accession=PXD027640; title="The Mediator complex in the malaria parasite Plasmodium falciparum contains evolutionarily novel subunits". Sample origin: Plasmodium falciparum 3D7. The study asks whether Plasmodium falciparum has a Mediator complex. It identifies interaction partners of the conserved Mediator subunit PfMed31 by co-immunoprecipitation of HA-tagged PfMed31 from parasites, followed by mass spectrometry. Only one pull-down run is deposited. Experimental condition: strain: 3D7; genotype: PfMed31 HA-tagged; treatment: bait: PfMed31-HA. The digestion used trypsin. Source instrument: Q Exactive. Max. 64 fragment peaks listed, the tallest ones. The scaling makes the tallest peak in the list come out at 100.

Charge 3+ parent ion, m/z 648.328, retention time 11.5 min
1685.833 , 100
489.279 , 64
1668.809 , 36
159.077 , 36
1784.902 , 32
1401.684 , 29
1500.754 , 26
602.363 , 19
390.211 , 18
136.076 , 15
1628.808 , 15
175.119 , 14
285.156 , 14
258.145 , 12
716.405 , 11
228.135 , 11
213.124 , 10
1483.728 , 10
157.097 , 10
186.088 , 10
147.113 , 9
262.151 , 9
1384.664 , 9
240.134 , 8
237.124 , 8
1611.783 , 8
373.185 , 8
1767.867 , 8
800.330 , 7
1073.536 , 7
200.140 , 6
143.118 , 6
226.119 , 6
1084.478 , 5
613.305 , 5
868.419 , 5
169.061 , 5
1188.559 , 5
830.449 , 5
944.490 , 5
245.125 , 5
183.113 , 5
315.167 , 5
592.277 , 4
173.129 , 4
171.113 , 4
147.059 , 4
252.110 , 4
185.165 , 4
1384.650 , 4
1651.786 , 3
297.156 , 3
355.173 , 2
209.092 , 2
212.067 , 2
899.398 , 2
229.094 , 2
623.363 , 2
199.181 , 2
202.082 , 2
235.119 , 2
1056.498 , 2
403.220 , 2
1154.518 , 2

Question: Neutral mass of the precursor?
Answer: Neutral mass: 1941.962 Da; formula: (m/z − 1.00728) × 3.

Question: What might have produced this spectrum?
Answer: SAVGQVGRDENNNIVQSR
ID confidence: secure

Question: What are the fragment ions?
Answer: 143.118 int(AV-CO) | 157.097 int(VG) | 159.077 b2 | 171.113 int(AV) | 175.119 y1 | 186.088 int(GQ) | 200.140 int(QV-CO) | 228.135 int(QV) | 229.094 int(NN) | 240.134 b3-H2O | 245.125 y2-NH3 | 258.145 b3 | 262.151 y2 | 285.156 int(VGQ) | 297.156 b4-H2O | 315.167 b4 | 373.185 y3-NH3 | 390.211 y3 | 489.279 y4 | 602.363 y5 | 716.405 y6 | 830.449 y7 | 944.490 y8 | 1073.536 y9 | 1188.559 y10 | 1384.650 y12-NH3 | 1401.684 y12 | 1483.728 y13-NH3 | 1500.754 y13 | 1611.783 y14-NH3 | 1628.808 y14 | 1668.809 y15-NH3 | 1685.833 y15 | 1767.867 y16-NH3 | 1784.902 y16

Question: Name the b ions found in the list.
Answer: b2, b3 and b4.

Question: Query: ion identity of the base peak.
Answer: m/z 1685.833 represents y15, namely the last 15 residues (GQVGRDENNNIVQSR), charge 1+.

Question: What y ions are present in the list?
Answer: y1, y2, y3, y4, y5, y6, y7, y8, y9, y10, y12, y13, y14, y15 and y16.